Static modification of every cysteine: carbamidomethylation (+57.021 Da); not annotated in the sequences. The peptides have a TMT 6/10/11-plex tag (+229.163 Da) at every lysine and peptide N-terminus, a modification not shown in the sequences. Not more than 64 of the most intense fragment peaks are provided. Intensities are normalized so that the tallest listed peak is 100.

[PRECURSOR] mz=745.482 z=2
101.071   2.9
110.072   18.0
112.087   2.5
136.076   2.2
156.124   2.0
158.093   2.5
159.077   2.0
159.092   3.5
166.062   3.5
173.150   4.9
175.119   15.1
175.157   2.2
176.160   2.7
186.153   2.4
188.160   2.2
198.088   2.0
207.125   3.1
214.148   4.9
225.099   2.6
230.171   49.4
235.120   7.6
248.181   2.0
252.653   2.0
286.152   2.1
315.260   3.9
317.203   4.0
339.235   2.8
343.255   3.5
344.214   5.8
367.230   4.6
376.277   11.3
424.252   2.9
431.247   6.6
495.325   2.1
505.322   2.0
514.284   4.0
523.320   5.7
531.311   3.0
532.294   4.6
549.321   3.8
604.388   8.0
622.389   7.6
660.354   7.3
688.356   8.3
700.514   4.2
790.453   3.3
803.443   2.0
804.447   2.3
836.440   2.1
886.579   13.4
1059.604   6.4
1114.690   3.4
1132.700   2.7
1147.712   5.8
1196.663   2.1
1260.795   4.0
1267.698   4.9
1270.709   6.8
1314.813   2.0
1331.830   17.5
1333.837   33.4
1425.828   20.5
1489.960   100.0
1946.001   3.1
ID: IKADVEK 90%
Molecular formula: C59[13C]12H123N12[15N]3O18
Intensity explained: 43%
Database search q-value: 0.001
Protein: SWI/SNF-related matrix-associated actin-dependent regulator of chromatin subfamily A member 5 (SMARCA5, O60264)
Organism: Homo sapiens
Order taken from the database: A3-D4
Annotation:
ion	m/z
whole tag	230.171
a1	315.260
b1	343.255
y1	376.277
y2	505.322
y3	604.388
b2	700.514
y5	790.453
b4	886.579
b6	1114.690
y6	1147.712
p	1489.960

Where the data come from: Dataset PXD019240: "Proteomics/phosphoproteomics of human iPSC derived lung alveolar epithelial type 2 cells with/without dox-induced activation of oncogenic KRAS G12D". The sample under study is from Homo sapiens. Sample conditions: strain: iPSC line with NKX2-1 GFP and SFTPC tdTomato reporters; material: iPSC-derived alveolar epithelial type 2 cells; genotype: doxycycline-inducible KRAS G12D in AAVS1; extract: whole proteome; tmt mix: doxycycline vs vehicle. The protease here was trypsin. Measured on Q Exactive HF-X. Processing: isotope clusters collapsed and converted to charge 1; other peaks left as measured.